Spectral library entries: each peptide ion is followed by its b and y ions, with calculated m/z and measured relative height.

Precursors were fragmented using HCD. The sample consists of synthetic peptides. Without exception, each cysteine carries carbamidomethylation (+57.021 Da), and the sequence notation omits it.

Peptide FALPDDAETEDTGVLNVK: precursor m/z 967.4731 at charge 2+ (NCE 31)
<pre>
147.113; 23 = y1
219.113; 100 = b2
246.181; 14 = y2
332.197; 11 = b3
360.224; 24 = y3
429.250; 5 = b4
473.308; 27 = y4
629.398; 15 = y6
730.446; 32 = y7
801.878; 89 = y15++
845.473; 25 = y8
858.420; 20 = y16++
974.515; 21 = y9
1075.563; 43 = y10
1204.606; 34 = y11
1275.643; 20 = y12
1390.670; 15 = y13
1505.697; 15 = y14
1602.749; 41 = y15
</pre>

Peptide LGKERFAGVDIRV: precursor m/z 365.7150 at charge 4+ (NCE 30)
<pre>
118.086; 7 = y1
171.113; 10 = b2
194.139; 2 = y3++
251.653; 5 = y4++
274.187; 64 = y2
292.679; 6 = b5++
366.214; 2 = b6++
387.271; 100 = y3
401.732; 7 = b7++
430.243; 58 = b8++
479.777; 5 = b9++
502.298; 96 = y4
537.291; 5 = b10++
584.352; 4 = b5
859.478; 17 = b8
</pre>

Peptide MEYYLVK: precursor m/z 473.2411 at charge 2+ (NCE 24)
<pre>
147.113; 11 = y1
246.181; 9 = y2
261.090; 49 = b2
343.200; 1 = y5++
359.265; 7 = y3
407.721; 1 = y6++
424.154; 5 = b3
522.329; 13 = y4
587.217; 2 = b4
685.392; 100 = y5
700.301; 2 = b5
799.370; 1 = b6
814.435; 78 = y6
</pre>

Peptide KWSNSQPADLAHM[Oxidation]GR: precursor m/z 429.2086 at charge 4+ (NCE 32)
<pre>
158.094; 2 = b2++
175.119; 11 = y1
232.140; 18 = y2
258.621; 18 = y4++
294.140; 11 = y5++
302.148; 19 = b5++
315.182; 41 = b2
328.496; 22 = y9+++
350.682; 16 = y6++
379.176; 26 = y3
402.214; 17 = b3
408.195; 28 = y7++
443.714; 41 = y8++
450.222; 2 = b8++
492.240; 100 = y9++
516.235; 67 = y4
587.272; 55 = y5
603.289; 31 = b5
700.356; 20 = y6
731.347; 4 = b6
815.383; 28 = y7
886.420; 20 = y8
983.473; 1 = y9
</pre>

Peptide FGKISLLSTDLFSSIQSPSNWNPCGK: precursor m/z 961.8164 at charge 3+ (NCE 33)
<pre>
147.113; 4 = y1
204.134; 10 = y2
205.097; 1 = b2
333.192; 8 = b3
364.165; 12 = y3
446.276; 12 = b4
461.218; 100 = y4
530.237; 12 = y9++
531.795; 10 = b10++
533.308; 7 = b5
573.753; 5 = y10++
575.261; 31 = y5
588.337; 2 = b11++
646.392; 13 = b6
759.476; 16 = b7
761.340; 12 = y6
846.508; 5 = b8
875.383; 8 = y7
961.517; 3 = b18++
1059.468; 52 = y9
1062.583; 17 = b10
1146.500; 34 = y10
1175.667; 11 = b11
1274.558; 11 = y11
1322.735; 4 = b12
1387.642; 2 = y12
1409.767; 2 = b13
1474.674; 3 = y13
1561.706; 3 = y14
</pre>